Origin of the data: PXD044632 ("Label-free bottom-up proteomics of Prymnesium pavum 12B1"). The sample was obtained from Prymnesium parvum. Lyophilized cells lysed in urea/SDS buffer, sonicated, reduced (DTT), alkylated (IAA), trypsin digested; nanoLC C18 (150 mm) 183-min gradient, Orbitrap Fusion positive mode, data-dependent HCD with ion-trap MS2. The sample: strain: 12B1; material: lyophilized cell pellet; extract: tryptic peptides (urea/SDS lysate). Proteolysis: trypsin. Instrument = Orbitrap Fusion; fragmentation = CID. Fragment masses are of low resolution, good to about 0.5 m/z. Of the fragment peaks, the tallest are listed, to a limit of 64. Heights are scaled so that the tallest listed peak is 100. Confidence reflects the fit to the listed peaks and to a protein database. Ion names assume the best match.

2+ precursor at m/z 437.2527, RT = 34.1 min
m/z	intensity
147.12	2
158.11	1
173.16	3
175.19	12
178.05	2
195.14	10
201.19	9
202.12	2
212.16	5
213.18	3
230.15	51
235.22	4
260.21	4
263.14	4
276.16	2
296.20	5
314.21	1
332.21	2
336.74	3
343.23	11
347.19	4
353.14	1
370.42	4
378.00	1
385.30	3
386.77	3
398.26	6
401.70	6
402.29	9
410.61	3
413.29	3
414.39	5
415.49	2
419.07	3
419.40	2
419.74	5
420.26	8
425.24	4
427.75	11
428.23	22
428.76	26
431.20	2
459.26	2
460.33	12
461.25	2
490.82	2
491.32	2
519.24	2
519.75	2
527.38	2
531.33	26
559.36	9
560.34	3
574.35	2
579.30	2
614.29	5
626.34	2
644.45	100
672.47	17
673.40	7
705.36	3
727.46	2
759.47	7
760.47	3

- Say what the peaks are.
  {"147.12": "y1", "212.16": "b2-H2O", "230.15": "b2", "276.16": "y2", "343.23": "b3", "347.19": "y3", "386.77": "y7++", "414.39": "b4", "428.23": "prec-H2O++", "460.33": "y4", "461.25": "y4 isotope", "527.38": "b5", "531.33": "y5", "644.45": "y6", "727.46": "b7"}

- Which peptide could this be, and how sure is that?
  * TQLALAEK | 99%